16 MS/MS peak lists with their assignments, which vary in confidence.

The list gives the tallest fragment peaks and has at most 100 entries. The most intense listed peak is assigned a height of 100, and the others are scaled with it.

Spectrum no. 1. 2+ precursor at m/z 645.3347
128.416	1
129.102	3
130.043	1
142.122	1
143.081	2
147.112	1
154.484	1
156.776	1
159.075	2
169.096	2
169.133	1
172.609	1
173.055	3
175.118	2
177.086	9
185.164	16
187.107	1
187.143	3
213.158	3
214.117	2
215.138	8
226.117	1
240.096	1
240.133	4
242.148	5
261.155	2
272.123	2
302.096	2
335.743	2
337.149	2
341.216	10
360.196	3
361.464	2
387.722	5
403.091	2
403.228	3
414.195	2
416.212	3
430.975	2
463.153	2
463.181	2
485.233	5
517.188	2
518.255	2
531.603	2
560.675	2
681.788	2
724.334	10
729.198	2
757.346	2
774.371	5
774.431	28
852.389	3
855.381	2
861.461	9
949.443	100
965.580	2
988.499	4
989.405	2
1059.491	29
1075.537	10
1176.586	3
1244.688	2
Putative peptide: VIQPQSNYGQR
Confidence: confident, 99%
Next best: nothing close
Peak annotations: 949.443 is y8, 1059.491 is y9-H2O, 185.164 is a2, 724.334 is y6, 341.216 is b3, 242.148 is int. IQ, 360.196 is y3, 213.158 is b2, 852.389 is y7, 175.118 is y1, 226.117 is int. QP

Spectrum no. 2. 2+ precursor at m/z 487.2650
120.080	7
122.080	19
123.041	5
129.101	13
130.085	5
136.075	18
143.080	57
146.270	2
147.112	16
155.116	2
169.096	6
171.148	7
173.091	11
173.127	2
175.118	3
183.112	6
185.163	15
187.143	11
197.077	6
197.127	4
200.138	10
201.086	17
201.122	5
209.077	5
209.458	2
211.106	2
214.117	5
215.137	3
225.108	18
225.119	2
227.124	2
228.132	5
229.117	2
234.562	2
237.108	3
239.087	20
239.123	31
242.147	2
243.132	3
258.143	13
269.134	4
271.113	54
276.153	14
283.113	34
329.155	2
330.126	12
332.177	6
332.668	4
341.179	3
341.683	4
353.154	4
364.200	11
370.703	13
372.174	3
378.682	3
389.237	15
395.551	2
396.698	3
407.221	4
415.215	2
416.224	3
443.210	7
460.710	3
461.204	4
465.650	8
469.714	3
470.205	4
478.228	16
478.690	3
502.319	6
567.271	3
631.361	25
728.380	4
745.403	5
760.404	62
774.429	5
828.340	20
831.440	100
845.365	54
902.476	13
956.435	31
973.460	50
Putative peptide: AAAEELLEK
Confidence: confident, 99%
Next best: nothing close
Peak annotations: 831.440 is y7, 760.404 is y6, 143.080 is b2, 631.361 is y5, 147.112 is y1, 389.237 is y3, 276.153 is y2, 258.143 is y2-H2O, 129.101 is y1-H2O, 902.476 is y8, 330.126 is int. AEE, 443.210 is int. AEEL, 502.319 is y4, 130.085 is y1-NH3, 214.117 is b3, 407.221 is y7-H2O^2+, 567.271 is b6-H2O, 372.174 is int. EEL, 416.224 is y7^2+

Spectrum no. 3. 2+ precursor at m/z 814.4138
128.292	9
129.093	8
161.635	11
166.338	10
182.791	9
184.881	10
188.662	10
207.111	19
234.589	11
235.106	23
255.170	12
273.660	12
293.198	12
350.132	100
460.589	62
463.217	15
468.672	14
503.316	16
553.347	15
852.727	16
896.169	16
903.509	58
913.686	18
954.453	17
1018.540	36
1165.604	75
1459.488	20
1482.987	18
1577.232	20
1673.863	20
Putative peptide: SFDLFDGTIESVIGK
Confidence: probable, 90%
Next best: nothing close
Peak annotations: 350.132 is b3, 1165.604 is y11, 903.509 is y9, 1018.540 is y10, 235.106 is b2, 207.111 is a2, 503.316 is y5, 463.217 is b4

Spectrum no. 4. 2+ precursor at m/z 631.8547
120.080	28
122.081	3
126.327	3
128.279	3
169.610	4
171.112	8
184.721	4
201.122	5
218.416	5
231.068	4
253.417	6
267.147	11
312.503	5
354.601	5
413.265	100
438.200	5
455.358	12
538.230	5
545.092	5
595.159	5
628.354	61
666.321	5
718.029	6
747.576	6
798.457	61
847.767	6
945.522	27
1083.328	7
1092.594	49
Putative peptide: VAFFGLPGLWR
Confidence: probable, 90%
Next best: nothing close
Peak annotations: 628.354 is y5, 798.457 is y7, 1092.594 is y9, 120.080 is imm. F, 945.522 is y8, 171.112 is b2

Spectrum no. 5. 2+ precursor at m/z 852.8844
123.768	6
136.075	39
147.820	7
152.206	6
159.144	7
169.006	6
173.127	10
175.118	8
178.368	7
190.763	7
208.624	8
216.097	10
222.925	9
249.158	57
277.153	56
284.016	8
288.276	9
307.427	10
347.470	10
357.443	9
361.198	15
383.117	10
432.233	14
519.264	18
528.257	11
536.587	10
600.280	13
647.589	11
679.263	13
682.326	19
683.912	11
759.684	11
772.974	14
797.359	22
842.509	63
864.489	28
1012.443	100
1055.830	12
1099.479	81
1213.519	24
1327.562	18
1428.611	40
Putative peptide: LYTNNSSQDYSAWR
Confidence: confident, 99%
Next best: nothing close
Peak annotations: 1012.443 is y8, 1099.479 is y9, 249.158 is a2, 277.153 is b2, 1428.611 is y12, 136.075 is imm. Y, 1213.519 is y10, 797.359 is y6, 682.326 is y5, 519.264 is y4, 1327.562 is y11, 361.198 is y2, 432.233 is y3, 216.097 is int. TN, 175.118 is y1

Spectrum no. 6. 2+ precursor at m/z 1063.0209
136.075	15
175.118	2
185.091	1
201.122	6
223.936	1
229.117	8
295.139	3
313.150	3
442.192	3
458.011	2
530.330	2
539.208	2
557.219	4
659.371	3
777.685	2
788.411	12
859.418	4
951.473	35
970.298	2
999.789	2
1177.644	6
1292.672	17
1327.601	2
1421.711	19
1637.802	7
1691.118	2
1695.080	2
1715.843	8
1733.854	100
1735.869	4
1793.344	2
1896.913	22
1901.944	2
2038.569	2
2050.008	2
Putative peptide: DLYPSQEDLLYEEELLR
Confidence: confident, 99%
Next best: nothing close
Peak annotations: 1733.854 is y14, 951.473 is y7, 1896.913 is y15, 1421.711 is y11, 1292.672 is y10, 136.075 is imm. Y, 788.411 is y6, 1715.843 is y14-H2O, 229.117 is b2, 201.122 is a2, 1177.644 is y9, 557.219 is int. PSQED, 442.192 is int. PSQE, 295.139 is int. PSQ-H2O, 659.371 is y5, 313.150 is int. PSQ, 175.118 is y1, 530.330 is y4, 185.091 is int. PS

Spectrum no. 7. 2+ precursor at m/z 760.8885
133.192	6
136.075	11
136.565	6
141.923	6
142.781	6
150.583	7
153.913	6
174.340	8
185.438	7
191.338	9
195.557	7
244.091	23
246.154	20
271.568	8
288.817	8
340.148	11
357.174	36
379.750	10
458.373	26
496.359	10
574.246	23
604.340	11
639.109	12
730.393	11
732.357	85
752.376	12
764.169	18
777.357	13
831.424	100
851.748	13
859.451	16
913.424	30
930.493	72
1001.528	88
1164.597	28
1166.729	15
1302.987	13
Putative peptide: QDLYAVVSINGDAR
Confidence: confident, 99%
Next best: nothing close
Peak annotations: 831.424 is y8, 1001.528 is y10, 732.357 is y7, 930.493 is y9, 357.174 is b3, 1164.597 is y11, 244.091 is b2, 574.246 is b5-NH3, 246.154 is y2, 752.376 is p-NH3^2+, 340.148 is b3-NH3, 136.075 is imm. Y

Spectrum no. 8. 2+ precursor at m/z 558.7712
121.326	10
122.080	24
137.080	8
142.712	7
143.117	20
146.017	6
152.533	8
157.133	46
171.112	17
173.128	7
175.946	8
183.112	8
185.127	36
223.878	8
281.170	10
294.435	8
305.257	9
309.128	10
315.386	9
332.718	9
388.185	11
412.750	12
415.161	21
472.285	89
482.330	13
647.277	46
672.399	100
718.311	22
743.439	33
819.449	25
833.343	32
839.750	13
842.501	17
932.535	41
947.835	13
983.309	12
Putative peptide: ALVDAPDMER
Confidence: probable, 90%
Next best: nothing close
Peak annotations: 157.133 is a2, 647.277 is y5, 185.127 is b2, 833.343 is y7, 718.311 is y6, 415.161 is int. APDM

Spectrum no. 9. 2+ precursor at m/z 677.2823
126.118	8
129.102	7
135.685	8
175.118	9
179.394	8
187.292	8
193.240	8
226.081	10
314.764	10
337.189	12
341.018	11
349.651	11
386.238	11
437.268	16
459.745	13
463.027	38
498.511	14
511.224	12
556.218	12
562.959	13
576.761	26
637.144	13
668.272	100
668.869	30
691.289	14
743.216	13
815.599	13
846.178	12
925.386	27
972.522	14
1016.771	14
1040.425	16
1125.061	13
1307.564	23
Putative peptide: QNADSFEEEER
Confidence: probable, 90%
Next best: nothing close
Peak annotations: 668.272 is p-H2O^2+, 925.386 is y7, 1040.425 is y8, 691.289 is y5, 226.081 is b2-NH3, 175.118 is y1

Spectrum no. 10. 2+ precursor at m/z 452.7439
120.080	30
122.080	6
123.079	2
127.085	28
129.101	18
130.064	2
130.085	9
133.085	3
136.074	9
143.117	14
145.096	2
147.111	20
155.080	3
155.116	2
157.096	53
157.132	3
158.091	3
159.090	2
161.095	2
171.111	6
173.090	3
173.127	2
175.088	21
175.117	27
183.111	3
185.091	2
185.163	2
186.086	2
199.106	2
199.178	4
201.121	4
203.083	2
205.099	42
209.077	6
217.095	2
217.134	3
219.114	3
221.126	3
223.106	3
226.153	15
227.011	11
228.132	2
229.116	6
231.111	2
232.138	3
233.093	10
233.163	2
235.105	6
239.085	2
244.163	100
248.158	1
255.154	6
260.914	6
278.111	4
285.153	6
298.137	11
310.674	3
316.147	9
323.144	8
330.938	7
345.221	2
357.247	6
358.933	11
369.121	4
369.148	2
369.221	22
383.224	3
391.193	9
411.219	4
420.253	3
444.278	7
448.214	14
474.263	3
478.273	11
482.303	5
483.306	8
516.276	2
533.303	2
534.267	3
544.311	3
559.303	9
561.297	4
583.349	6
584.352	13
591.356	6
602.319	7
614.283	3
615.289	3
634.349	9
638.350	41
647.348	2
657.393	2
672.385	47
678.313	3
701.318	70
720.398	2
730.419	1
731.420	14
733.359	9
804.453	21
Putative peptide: TMLDSIPK
Confidence: confident, 99%
Next best: nothing close
Peak annotations: 244.163 is y2, 672.385 is y6, 205.099 is a2, 147.111 is y1, 129.101 is y1-H2O, 226.153 is y2-H2O, 298.137 is int. LDS-H2O, 233.093 is b2, 130.085 is y1-NH3, 559.303 is y5, 316.147 is int. LDS, 444.278 is y4, 357.247 is y3

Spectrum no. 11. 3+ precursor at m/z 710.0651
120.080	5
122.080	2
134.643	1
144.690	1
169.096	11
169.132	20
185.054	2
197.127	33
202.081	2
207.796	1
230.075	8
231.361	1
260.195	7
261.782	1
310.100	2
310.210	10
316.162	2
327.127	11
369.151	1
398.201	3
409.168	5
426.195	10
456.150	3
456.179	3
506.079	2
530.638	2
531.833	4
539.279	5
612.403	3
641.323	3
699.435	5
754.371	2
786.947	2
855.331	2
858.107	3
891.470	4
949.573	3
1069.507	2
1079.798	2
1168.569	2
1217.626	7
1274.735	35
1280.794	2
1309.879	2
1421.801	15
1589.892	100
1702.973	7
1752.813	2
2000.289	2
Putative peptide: NDPVIPAFPDLHLSPAAILK
Confidence: confident, 99%
Next best: nothing close
Peak annotations: 1589.892 is y15, 1274.735 is y12, 197.127 is int. PV, 169.132 is int. PV-CO, 1421.801 is y13, 327.127 is b3, 169.096 is int. PA, 426.195 is b4, 310.210 is int. PVI, 230.075 is b2, 260.195 is y2, 1702.973 is y16, 699.435 is y7, 120.080 is imm. F, 409.168 is b4-NH3, 539.279 is b5, 531.833 is y10^2+, 641.323 is int. PAFPDL, 612.403 is y6, 398.201 is a4, 949.573 is y9, 310.100 is b3-NH3, 316.162 is int. PAF, 202.081 is a2

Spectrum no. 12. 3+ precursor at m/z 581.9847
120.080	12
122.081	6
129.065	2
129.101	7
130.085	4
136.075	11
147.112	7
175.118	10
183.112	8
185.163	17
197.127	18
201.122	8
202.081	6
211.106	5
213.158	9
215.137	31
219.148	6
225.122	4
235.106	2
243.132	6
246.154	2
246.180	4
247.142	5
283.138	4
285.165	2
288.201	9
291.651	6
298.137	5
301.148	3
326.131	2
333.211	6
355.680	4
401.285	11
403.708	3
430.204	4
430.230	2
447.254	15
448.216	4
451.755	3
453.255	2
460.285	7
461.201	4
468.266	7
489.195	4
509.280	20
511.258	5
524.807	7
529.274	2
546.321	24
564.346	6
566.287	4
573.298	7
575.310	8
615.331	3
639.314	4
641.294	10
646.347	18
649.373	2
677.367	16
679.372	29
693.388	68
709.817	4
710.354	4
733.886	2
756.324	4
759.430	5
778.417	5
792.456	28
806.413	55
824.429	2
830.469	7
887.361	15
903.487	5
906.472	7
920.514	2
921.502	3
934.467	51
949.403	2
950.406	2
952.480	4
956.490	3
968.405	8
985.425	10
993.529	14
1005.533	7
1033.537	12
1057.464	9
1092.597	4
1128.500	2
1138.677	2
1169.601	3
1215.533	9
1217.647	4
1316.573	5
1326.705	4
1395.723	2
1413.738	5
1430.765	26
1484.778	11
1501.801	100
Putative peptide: ELAGRPAEQVFVNSVK
Confidence: confident, 99%
Next best: nothing close
Peak annotations: 1501.801 is y14, 693.388 is y6, 806.413 is b8-H2O, 934.467 is b9-H2O, 215.137 is a2, 792.456 is y7, 1430.765 is y13, 546.321 is y5, 509.280 is b5-H2O, 677.367 is b7-H2O, 447.254 is y4, 120.080 is imm. F, 1033.537 is b10-H2O, 1484.778 is y14-NH3, 147.112 is y1, 129.101 is y1-H2O, 243.132 is b2, 219.148 is int. VF-CO, 333.211 is y3, 202.081 is int. NS, 903.487 is y8-NH3, 1413.738 is y13-NH3, 247.142 is int. VF, 298.137 is int. PAE, 130.085 is y1-NH3, 283.138 is int. VNS-H2O, 448.216 is int. FVNS, 952.480 is b9, 1217.647 is y11, 225.122 is b2-H2O, 246.180 is y2, 403.708 is b8-H2O^2+, 301.148 is int. VNS, 451.755 is y8-H2O^2+, 129.065 is int. AG, 285.165 is int. AGR, 920.514 is y8, 430.230 is y4-NH3

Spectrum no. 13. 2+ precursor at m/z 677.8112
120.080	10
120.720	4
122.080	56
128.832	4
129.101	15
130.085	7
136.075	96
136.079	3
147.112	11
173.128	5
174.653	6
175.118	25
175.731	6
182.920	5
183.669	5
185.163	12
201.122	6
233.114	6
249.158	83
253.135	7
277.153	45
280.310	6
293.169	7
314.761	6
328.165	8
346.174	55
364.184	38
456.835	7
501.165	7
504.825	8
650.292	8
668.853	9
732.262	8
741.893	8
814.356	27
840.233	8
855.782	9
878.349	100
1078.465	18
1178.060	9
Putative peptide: YLSLPQEM[Oxidation]DDK
Confidence: probable, 90%
Next best: nothing close
Peak annotations: 878.349 is y7, 136.075 is imm. Y, 249.158 is a2, 346.174 is b3-H2O, 277.153 is b2, 364.184 is b3, 814.356 is y7-CH4SO, 1078.465 is y9, 129.101 is y1-H2O, 147.112 is y1, 130.085 is y1-NH3, 201.122 is int. LS, 173.128 is int. LS-CO

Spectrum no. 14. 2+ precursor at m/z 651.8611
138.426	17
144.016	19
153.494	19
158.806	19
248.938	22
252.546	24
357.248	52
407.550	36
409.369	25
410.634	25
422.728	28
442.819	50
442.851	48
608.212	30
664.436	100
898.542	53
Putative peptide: GSLM[Oxidation]FSPPLPLK
Confidence: probable, 90%
Next best: nothing close
Peak annotations: 664.436 is y6, 898.542 is y8, 357.248 is y3

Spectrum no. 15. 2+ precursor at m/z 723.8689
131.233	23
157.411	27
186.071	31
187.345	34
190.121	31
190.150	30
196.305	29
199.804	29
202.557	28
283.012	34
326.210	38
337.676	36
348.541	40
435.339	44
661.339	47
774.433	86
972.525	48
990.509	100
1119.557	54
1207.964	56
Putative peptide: VDLESEASQEVLK
Confidence: probable, 90%
Next best: nothing close
Peak annotations: 990.509 is y9, 774.433 is y7, 1119.557 is y10

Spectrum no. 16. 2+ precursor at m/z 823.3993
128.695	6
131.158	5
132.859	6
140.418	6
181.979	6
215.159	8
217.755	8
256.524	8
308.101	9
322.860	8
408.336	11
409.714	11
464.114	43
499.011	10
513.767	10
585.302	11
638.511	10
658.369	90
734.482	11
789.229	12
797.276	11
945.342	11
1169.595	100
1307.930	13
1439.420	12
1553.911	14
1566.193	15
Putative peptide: STSSNPADDIPLTEAK
Confidence: possible, 60%
Next best: nothing close
Peak annotations: 1169.595 is y11, 658.369 is y6, 585.302 is y11^2+

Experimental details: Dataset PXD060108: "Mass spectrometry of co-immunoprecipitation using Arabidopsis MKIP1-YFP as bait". The analysed material came from Arabidopsis thaliana. Co-immunoprecipitation with anti-YFP beads coupled to shotgun proteomics was used to identify proteins bound to the plastid protein MKIP1 in Arabidopsis lines expressing MKIP1-YFP, with untransformed wild-type (Col-0) plants as controls. Three independent experiments with multiple replicate plants were analysed separately. The peptides result from digestion with trypsin. Spectrometer: Q Exactive. The peak lists were processed by MaxQuant, which moves fragments of known charge to their 1+ m/z.